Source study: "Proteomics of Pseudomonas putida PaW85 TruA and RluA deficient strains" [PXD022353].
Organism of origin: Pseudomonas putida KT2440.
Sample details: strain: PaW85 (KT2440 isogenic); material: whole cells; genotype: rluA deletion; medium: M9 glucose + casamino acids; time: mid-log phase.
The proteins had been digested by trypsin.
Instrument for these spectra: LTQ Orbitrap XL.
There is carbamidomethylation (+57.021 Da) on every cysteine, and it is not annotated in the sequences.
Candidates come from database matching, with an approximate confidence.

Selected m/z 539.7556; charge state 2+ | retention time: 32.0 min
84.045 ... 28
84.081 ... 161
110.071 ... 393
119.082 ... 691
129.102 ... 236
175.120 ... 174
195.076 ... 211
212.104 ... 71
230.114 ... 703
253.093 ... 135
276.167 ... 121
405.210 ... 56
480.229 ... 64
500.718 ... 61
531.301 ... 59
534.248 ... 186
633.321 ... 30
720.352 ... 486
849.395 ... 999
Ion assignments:
| m/z | ion |
|---|---|
| 175.120 | y1 |
| 276.167 | y2 |
| 405.210 | y3 |
| 534.248 | y4 |
| 633.321 | y5 |
| 720.352 | y6 |
| 849.395 | y7 |
| 230.114 | b2 |
| 480.229 | y8-H2O 2+ |
| 212.104 | b2-H2O |
| 84.045 | imm E-H2O |
Peptide call: TQESVEETR
Conf.: 99%
Next best: none
PTMs: none; Precursor mass error: +2.6 ppm; Share of listed intensity explained: 60%; Residues whose order the peaks leave open: T1-Q2